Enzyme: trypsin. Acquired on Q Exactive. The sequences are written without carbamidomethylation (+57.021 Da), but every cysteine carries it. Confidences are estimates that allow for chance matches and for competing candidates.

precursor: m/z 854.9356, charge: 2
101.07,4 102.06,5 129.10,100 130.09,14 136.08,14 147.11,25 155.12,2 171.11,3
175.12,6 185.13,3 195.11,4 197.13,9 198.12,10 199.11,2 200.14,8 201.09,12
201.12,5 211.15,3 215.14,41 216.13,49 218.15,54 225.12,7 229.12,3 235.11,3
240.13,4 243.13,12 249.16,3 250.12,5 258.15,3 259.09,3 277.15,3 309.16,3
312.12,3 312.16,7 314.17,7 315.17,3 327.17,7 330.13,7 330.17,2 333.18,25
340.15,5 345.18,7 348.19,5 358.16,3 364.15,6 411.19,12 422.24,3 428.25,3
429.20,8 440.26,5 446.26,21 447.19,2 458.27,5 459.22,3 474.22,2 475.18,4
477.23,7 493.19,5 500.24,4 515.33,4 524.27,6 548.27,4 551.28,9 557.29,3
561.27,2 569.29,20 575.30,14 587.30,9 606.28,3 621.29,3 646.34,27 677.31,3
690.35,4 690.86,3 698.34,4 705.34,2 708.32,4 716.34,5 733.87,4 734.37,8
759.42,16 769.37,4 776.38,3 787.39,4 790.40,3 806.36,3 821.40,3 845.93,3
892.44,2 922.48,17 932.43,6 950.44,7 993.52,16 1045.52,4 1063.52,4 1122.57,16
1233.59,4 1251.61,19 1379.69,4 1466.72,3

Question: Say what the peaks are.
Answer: 129.10 y1-H2O; 218.15 y2; 216.13 int SK; 215.14 a2; 646.34 y6; 333.18 y3; 147.11 y1; 446.26 y4; 569.29 b5-H2O; 1251.61 y11; 922.48 y8; 993.52 y9; 759.42 y7; 1122.57 y10; 130.09 y1-NH3; 575.30 y5; 136.08 immonium Y; 201.09 int EA; 243.13 b2; 198.12 int SK-H2O; 587.30 b5; 200.14 y2-H2O; 429.20 int AELD; 950.44 b8; 330.13 int EEA; 225.12 b2-H2O; 327.17 int SKE-H2O; 314.17 int IAE; 312.16 b3-H2O; 345.18 int SKE; 477.23 int EAYI; 364.15 int EAY; 932.43 b8-H2O; 340.15 int ELD-H2O; 716.34 b6; 348.19 int AYI; 440.26 b4-H2O; 493.19 int EEAY; 102.06 a1; 201.12 y2-NH3; 458.27 b4; 698.34 b6-H2O; 787.39 b7; 690.35 y12++; 1045.52 b9-H2O; 240.13 int KE-H2O; 1233.59 y11-H2O; 769.37 b7-H2O; 733.87 y13++; 1379.69 y12; 1063.52 b9; 229.12 int LD; 557.29 y5-H2O; 312.12 int EEA-H2O; 185.13 int IA; 358.16 int ELD; 235.11 int AY; 259.09 int EE; 277.15 int YI; 845.93 prec-H2O++; 790.40 y14++; 1466.72 y13; 258.15 int KE; 428.25 y4-H2O; 315.17 y3-H2O; 249.16 int YI-CO; 330.17 b3; 474.22 int SKEE

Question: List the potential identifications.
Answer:
* ELSKEEAYIAELDAK: 99%

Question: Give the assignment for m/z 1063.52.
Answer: m/z 1063.52 = b9; the first 9 residues (ELSKEEAYI), charge 1+.

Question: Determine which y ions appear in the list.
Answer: y1, y2, y3, y4, y5, y6, y7, y8, y9, y10, y11, y12, y13 and y14.

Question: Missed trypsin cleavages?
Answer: The enzyme failed to cut after K4, giving a count of 1.